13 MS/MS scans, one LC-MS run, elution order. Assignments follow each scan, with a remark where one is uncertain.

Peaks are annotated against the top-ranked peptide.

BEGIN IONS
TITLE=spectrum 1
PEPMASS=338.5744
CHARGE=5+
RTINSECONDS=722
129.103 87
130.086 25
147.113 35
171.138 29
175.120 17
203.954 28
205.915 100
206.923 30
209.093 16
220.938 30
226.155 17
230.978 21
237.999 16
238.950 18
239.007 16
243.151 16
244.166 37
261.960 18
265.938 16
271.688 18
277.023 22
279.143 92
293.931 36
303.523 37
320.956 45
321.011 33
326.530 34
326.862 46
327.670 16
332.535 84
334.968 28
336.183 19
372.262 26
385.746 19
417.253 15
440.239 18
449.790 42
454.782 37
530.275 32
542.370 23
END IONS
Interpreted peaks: 175.12 -> y1+ +R, 440.24 -> y3+ +HQ, 279.14 -> b4++, 327.67 -> b5++ +P, 334.97 -> prec-NH3^5
Candidates, best first:
1) RREDPQESHLHQR via the M+1 peak [0.30]

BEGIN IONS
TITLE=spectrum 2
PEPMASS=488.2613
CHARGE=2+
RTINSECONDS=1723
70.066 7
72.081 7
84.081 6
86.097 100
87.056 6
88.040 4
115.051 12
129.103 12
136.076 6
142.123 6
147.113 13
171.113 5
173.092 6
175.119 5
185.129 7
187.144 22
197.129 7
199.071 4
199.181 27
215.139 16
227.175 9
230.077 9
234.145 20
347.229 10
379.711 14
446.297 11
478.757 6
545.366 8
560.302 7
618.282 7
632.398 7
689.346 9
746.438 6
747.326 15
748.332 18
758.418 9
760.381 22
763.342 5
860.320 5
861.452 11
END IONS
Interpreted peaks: 147.11 -> y1+ +K, 234.15 -> y2+ +S, 347.23 -> y3+ +I, 446.30 -> y4+ +V, 545.37 -> y5+ +V, 632.40 -> y6+ +S, 746.44 -> y7+ +N, 115.05 -> b2+ +GG, 230.08 -> b3+ +D, 129.10 -> y1-H2O+, 87.06 -> a2+, 72.08 -> imm. V, 84.08 -> imm. K-NH3, 86.10 -> imm. L/I, 88.04 -> imm. D
Candidates, best first:
1) GGDNSVVISK [0.99]
Mods: none
Elemental formula: C40H70N12O16
Theoretical neutral mass: 974.5033 Da
Cleavages seen: 8 of 9
Source protein: Citrate transport protein (WBGene00114954, A0A454XVN8)
Location: 212-221

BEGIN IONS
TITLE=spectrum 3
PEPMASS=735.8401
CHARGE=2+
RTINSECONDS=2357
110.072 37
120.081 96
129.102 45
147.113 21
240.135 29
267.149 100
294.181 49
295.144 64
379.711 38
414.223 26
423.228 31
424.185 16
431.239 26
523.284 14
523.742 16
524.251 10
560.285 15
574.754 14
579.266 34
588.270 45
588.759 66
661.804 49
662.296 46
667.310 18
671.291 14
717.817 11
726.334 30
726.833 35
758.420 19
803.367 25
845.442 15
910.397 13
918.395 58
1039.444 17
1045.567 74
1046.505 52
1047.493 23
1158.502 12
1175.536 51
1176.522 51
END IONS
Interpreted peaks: 147.11 -> y1+ +K, 294.18 -> y2+ +F, 431.24 -> y3+ +H, 560.29 -> y4+ +E, 803.37 -> y6+ +NE, 918.40 -> y7+ +D, 1046.51 -> y8+ +K, 523.74 -> y8++, 1175.54 -> y9+ +E, 588.27 -> y9++, 661.80 -> y10++ +F, 295.14 -> b2+ +FF, 424.19 -> b3+ +E, 667.31 -> b5+ +KD, 910.40 -> b7+ +NE, 1039.44 -> b8+ +E, 588.76 -> b9++ +H, 662.30 -> b10++ +F, 129.10 -> y1-H2O+, 579.27 -> y9-H2O++, 1158.50 -> b9-H2O+, 267.15 -> a2+, 726.33 -> prec-H2O++, 726.83 -> prec-NH3++, 110.07 -> imm. H, 120.08 -> imm. F
Candidates, best first:
1) FFEKDNEEHFK via the M+1 peak [0.99]
Mods: none
Elemental formula: C68H92N16O21
Theoretical neutral mass: 1468.6623 Da
Cleavages seen: 9 of 10

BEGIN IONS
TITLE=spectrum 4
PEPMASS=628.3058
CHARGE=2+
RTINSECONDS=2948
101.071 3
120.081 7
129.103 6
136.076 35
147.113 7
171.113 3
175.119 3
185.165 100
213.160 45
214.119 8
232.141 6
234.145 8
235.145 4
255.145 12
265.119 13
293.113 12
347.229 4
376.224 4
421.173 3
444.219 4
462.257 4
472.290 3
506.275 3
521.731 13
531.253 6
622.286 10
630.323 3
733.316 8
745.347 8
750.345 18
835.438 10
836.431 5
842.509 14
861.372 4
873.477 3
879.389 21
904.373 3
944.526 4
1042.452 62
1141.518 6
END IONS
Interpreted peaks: 147.11 -> y1+ +K, 234.15 -> y2+ +S, 347.23 -> y3+ +L, 462.26 -> y4+ +D, 622.29 -> y5+ +C[+57.0215], 750.35 -> y6+ +Q, 879.39 -> y7+ +E, 1042.45 -> y8+ +Y, 521.73 -> y8++, 1141.52 -> y9+ +V, 213.16 -> b2+ +LV, 376.22 -> b3+ +Y, 129.10 -> y1-H2O+, 733.32 -> y6-NH3+, 861.37 -> y7-H2O+, 185.17 -> a2+, 265.12 -> internal YE-CO, 293.11 -> internal YE, 421.17 -> internal YEQ, 101.07 -> imm. Q, 136.08 -> imm. Y
Candidates, best first:
1) LVYEQC[+57.0215]DLSK via the M+1 peak [0.99]
Mods: carbamidomethylation on C6
Elemental formula: C54H87N13O19S
Theoretical neutral mass: 1253.5962 Da
Cleavages seen: 9 of 9
Source protein: Dehydrogenase (WBGene00114628, A0A8R1UHB7)
Location: 100-109

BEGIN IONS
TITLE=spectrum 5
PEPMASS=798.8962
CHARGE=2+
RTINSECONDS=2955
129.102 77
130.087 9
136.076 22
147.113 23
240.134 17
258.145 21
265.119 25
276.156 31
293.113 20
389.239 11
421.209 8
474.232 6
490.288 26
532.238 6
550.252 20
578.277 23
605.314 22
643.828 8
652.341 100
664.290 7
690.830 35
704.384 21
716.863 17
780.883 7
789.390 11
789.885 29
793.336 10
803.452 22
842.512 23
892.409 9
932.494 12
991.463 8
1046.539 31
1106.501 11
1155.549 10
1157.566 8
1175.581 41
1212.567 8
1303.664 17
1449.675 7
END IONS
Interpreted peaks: 147.11 -> y1+ +K, 276.16 -> y2+ +E, 389.24 -> y3+ +I, 490.29 -> y4+ +T, 605.31 -> y5+ +D, 704.38 -> y6+ +V, 803.45 -> y7+ +V, 932.49 -> y8+ +E, 1046.54 -> y9+ +N, 1175.58 -> y10+ +E, 1303.66 -> y11+ +K, 652.34 -> y11++, 716.86 -> y12++ +E, 293.11 -> b2+ +YE, 421.21 -> b3+ +K, 550.25 -> b4+ +E, 664.29 -> b5+ +N, 793.34 -> b6+ +E, 892.41 -> b7+ +V, 1106.50 -> b9+ +VD, 1449.68 -> b12+ +TIE, 129.10 -> y1-H2O+, 130.09 -> y1-NH3+, 258.15 -> y2-H2O+, 1157.57 -> y10-H2O+, 643.83 -> y11-NH3++, 532.24 -> b4-H2O+, 265.12 -> a2+, 789.39 -> prec-H2O++, 789.89 -> prec-NH3++, 136.08 -> imm. Y
Candidates, best first:
1) YEKENEVVDTIEK via the M+1 peak [0.99]
Mods: none
Elemental formula: C69H110N16O27
Theoretical neutral mass: 1594.7726 Da
Cleavages seen: 12 of 12
Source protein: Vit-6 (WBGene00278499, A0A2A6BXK3)
Location: 1626-1638

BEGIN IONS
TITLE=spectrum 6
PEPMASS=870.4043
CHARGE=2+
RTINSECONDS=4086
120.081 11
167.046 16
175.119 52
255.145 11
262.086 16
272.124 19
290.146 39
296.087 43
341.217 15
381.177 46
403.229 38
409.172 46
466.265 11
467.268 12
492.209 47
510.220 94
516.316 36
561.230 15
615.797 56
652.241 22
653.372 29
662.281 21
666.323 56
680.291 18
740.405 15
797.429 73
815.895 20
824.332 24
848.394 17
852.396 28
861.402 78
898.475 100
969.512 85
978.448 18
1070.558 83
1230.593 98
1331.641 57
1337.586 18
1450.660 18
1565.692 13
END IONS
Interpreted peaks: no assignments
Candidates, best first: unidentified

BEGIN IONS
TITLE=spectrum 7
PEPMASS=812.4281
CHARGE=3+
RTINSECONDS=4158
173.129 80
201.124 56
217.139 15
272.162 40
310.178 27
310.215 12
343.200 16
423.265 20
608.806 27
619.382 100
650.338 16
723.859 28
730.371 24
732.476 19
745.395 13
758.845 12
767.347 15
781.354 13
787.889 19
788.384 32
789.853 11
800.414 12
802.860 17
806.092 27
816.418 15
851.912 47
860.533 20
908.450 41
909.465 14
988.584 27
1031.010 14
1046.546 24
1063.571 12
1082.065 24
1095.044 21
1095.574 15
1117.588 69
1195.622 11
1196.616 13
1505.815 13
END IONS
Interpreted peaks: 310.18 -> y2+ +YK, 423.27 -> y3+ +L, 619.38 -> y5+ +PV, 732.48 -> y6+ +I, 860.53 -> y7+ +Q, 988.58 -> y8+ +Q, 1505.82 -> y13+, 1046.55 -> y18++, 1082.07 -> y19++ +A, 1117.59 -> y20++ +A, 745.40 -> y20+++, 201.12 -> b2+ +SL, 272.16 -> b3+ +A, 343.20 -> b4+ +A, 816.42 -> b8+, 608.81 -> b12++, 723.86 -> b14++ +TE, 787.89 -> b15++ +Q, 851.91 -> b16++ +Q, 908.45 -> b17++ +I, 650.34 -> b13-H2O++, 173.13 -> a2+, 806.09 -> prec-H2O+++, 310.22 -> internal IPV, 788.38 -> b15++ M+1
Candidates, best first:
1) SLAAAQHHLGTETEQQIPVLYK via the M+1 peak [0.99]
Mods: none
Elemental formula: C108H172N30O34
Theoretical neutral mass: 2433.2652 Da
Cleavages seen: 12 of 21
Source protein: Spg-7 (WBGene00278533, A0A2A6C509)
Location: 200-221

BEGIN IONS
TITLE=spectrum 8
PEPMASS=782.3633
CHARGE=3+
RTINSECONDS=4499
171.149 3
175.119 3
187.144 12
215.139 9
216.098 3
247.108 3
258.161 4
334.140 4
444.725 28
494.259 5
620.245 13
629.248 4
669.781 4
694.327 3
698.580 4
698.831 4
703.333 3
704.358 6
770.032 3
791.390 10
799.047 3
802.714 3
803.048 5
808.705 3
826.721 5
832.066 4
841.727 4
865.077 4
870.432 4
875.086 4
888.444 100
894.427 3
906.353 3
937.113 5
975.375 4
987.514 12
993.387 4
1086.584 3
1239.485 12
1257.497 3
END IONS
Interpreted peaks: 175.12 -> y1+ +R, 704.36 -> y6+, 791.39 -> y7+ +S, 888.44 -> y8+ +P, 444.73 -> y8++, 987.51 -> y9+ +V, 494.26 -> y9++, 1086.58 -> y10+ +V, 215.14 -> b2+ +TL, 906.35 -> b8+, 993.39 -> b9+ +S, 1257.50 -> b11+ +YT, 870.43 -> y8-H2O+, 975.38 -> b9-H2O+, 1239.49 -> b11-H2O+, 187.14 -> a2+
Candidates, best first:
1) TLEGDC[+57.0215]ETSYTVVPSGEETLR via the M+2 peak [0.90]
Mods: carbamidomethylation on C6
Elemental formula: C97H155N25O40S
Theoretical neutral mass: 2342.0584 Da
Cleavages seen: 9 of 20

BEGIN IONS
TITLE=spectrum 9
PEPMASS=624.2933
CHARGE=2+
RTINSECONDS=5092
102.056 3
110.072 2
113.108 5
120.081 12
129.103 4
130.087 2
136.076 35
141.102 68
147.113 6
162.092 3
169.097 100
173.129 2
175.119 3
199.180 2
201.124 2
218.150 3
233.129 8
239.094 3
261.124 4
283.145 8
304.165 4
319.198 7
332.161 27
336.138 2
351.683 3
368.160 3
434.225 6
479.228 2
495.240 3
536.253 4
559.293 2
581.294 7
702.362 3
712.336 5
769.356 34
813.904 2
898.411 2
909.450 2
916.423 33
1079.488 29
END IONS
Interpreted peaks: 147.11 -> y1+ +K, 218.15 -> y2+ +A, 319.20 -> y3+ +T, 434.23 -> y4+ +D, 581.29 -> y5+ +F, 712.34 -> y6+ +M, 769.36 -> y7+ +G, 916.42 -> y8+ +F, 1079.49 -> y9+ +Y, 169.10 -> b2+ +[+26.0157]-AA, 332.16 -> b3+ +Y, 479.23 -> b4+ +F, 536.25 -> b5+ +G, 129.10 -> y1-H2O+, 130.09 -> y1-NH3+, 201.12 -> y2-NH3+, 898.41 -> y8-H2O+, 141.10 -> a2+, 304.17 -> a3+, 336.14 -> internal FGM, 368.16 -> internal YFG, 120.08 -> imm. F, 136.08 -> imm. Y
Candidates, best first:
1) [+26.0157]-AAYFGMFDTAK [0.85]
Mods: an acetaldehyde adduct on the N-terminus
Theoretical neutral mass: 1246.5692 Da
Cleavages seen: 9 of 10

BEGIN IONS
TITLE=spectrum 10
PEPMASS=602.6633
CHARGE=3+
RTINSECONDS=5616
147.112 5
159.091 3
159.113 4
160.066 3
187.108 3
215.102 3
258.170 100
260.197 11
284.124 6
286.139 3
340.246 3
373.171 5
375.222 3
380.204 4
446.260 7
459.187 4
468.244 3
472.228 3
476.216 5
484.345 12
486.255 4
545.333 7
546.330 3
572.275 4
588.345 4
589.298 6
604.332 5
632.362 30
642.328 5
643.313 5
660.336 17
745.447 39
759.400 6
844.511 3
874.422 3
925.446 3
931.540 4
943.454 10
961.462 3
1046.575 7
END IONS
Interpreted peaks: 147.11 -> y1+ +K, 260.20 -> y2+ +L, 375.22 -> y3+ +D, 446.26 -> y4+ +A, 545.33 -> y5+ +V, 632.36 -> y6+ +S, 745.45 -> y7+ +L, 844.51 -> y8+ +V, 931.54 -> y9+ +S, 1046.58 -> y10+ +D, 476.22 -> b4+, 589.30 -> b5+ +I, 660.34 -> b6+ +A, 759.40 -> b7+ +V, 874.42 -> b8+ +D, 961.46 -> b9+ +S, 459.19 -> b4-NH3+, 572.28 -> b5-NH3+, 642.33 -> b6-H2O+, 643.31 -> b6-NH3+, 943.45 -> b9-H2O+, 159.11 -> internal SV-CO, 187.11 -> internal SV, 215.10 -> internal VD, 286.14 -> internal AVD, 373.17 -> internal AVDS
Candidates, best first:
1) QFAEIAVDSVLSVADLK via the M+1 peak [0.99]
Mods: none
Elemental formula: C81H133N19O27
Theoretical neutral mass: 1803.9618 Da
Cleavages seen: 13 of 16
Source protein: T-complex protein 1 subunit epsilon (WBGene00109348, A0A2A6BJC2)
Location: 182-198

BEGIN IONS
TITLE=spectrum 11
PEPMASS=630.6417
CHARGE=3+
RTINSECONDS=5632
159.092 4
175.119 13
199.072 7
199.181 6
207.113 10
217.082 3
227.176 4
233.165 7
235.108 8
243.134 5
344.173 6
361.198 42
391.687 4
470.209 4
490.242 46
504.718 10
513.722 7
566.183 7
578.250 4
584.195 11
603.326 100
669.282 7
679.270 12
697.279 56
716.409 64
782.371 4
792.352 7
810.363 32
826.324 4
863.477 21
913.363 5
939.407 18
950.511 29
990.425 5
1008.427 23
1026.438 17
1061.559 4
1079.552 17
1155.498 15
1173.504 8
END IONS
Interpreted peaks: 175.12 -> y1+ +R, 361.20 -> y2+ +W, 490.24 -> y3+ +E, 603.33 -> y4+ +L, 716.41 -> y5+ +I, 863.48 -> y6+ +F, 950.51 -> y7+ +S, 1079.55 -> y8+ +E, 217.08 -> b2+ +ES, 584.20 -> b5+ +HDD, 697.28 -> b6+ +L, 810.36 -> b7+ +I, 939.41 -> b8+ +E, 470.21 -> b8++, 1026.44 -> b9+ +S, 513.72 -> b9++, 1173.50 -> b10+ +F, 344.17 -> y2-NH3+, 199.07 -> b2-H2O+, 566.18 -> b5-H2O+, 679.27 -> b6-H2O+, 792.35 -> b7-H2O+, 1008.43 -> b9-H2O+, 504.72 -> b9-H2O++, 1155.50 -> b10-H2O+, 578.25 -> b10-H2O++, 669.28 -> a6+, 782.37 -> a7+, 199.18 -> internal LI-CO, 207.11 -> internal SF-CO, 227.18 -> internal LI, 235.11 -> internal SF, 243.13 -> internal IE, 159.09 -> imm. W
Candidates, best first:
1) ESHDDLIESFILEWR via the M+1 peak [0.99]
Mods: none
Elemental formula: C85H125N21O28
Theoretical neutral mass: 1887.9003 Da
Cleavages seen: 11 of 14
Source protein: Fibronectin type-III domain-containing protein (WBGene00107389, A0A8R1UDF7)
Location: 988-1002

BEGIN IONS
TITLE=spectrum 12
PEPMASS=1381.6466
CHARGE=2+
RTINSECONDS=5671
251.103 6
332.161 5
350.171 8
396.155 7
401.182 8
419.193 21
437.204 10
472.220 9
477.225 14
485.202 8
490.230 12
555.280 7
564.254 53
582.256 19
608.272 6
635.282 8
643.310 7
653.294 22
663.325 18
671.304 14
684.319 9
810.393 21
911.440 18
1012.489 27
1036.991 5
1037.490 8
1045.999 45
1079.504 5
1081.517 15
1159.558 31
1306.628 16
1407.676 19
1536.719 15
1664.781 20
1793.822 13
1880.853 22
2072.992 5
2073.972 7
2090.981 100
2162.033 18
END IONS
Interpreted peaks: 477.23 -> y4+, 564.25 -> y5+ +S, 663.33 -> y6+ +V, 810.39 -> y7+ +F, 911.44 -> y8+ +T, 1012.49 -> y9+ +T, 1159.56 -> y10+ +F, 1306.63 -> y11+ +F, 1407.68 -> y12+ +T, 1536.72 -> y13+ +E, 1664.78 -> y14+ +Q, 1793.82 -> y15+ +E, 1880.85 -> y16+ +S, 2090.98 -> y18+ +PL, 1046.00 -> y18++, 2162.03 -> y19+ +A, 1081.52 -> y19++, 350.17 -> b3+ +SVY, 437.20 -> b4+ +S, 671.30 -> b6+ +YA, 2072.99 -> y18-H2O+, 2073.97 -> y18-NH3+, 1036.99 -> y18-H2O++, 1037.49 -> y18-NH3++, 332.16 -> b3-H2O+, 419.19 -> b4-H2O+, 582.26 -> b5-H2O+, 653.29 -> b6-H2O+, 1079.50 -> b10-H2O+, 643.31 -> a6+, 251.10 -> internal YS, 485.20 -> internal YSYA, 555.28 -> internal PLSEQ, 684.32 -> internal PLSEQE
Candidates, best first:
1) SVYSYAPLSEQETFFTTFVSGNMR via the M+1 peak [0.99]
Mods: none
Elemental formula: C125H181N29O40S
Theoretical neutral mass: 2760.2741 Da
Cleavages seen: 17 of 23

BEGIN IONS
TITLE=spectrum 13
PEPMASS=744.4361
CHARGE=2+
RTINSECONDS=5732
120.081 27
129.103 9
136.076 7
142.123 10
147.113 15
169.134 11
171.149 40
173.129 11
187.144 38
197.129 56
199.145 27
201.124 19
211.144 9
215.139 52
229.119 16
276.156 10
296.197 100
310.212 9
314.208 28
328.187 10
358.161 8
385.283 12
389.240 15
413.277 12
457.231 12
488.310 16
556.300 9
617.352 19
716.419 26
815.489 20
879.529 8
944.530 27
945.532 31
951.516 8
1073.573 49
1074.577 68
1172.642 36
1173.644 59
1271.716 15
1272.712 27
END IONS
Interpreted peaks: 147.11 -> y1+ +K, 276.16 -> y2+ +E, 389.24 -> y3+ +L, 488.31 -> y4+ +V, 617.35 -> y5+ +E, 716.42 -> y6+ +V, 815.49 -> y7+ +V, 944.53 -> y8+ +E, 1073.57 -> y9+ +E, 1172.64 -> y10+ +V, 1271.72 -> y11+ +V, 215.14 -> b2+ +LT, 314.21 -> b3+ +V, 413.28 -> b4+ +V, 129.10 -> y1-H2O+, 197.13 -> b2-H2O+, 296.20 -> b3-H2O+, 187.14 -> a2+, 385.28 -> a4+, 171.15 -> internal VV-CO, 173.13 -> internal TV-CO, 199.15 -> internal VV, 201.12 -> internal TV, 229.12 -> internal VE, 328.19 -> internal VVE, 358.16 -> internal VEE, 457.23 -> internal VVEE, 945.53 -> y8+ M+1, 1074.58 -> y9+ M+1, 1173.64 -> y10+ M+1, 1272.71 -> y11+ M+1
Candidates, best first:
1) LTVVEEVVEVLEK via the M+2 peak [0.90]
Mods: none
Elemental formula: C67H116N14O23
Theoretical neutral mass: 1484.8338 Da
Cleavages seen: 11 of 12
Source protein: Fln-1 (WBGene00111046, A0A2A6C239)
Location: 1604-1616

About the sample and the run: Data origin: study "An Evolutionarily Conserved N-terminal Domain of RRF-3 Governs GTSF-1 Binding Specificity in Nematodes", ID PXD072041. The study covers Caenorhabditis briggsae and Pristionchus pacificus. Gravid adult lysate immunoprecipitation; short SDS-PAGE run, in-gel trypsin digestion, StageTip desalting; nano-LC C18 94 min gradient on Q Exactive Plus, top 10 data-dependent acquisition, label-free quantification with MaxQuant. Recorded for this sample: material: whole animals (gravid adults); genotype: wild type; treatment: IgG control (rabbit IgG); time: adult; extract: immunoprecipitation. Digestion: trypsin. Recorded with HCD fragmentation (instrument: Q Exactive Plus).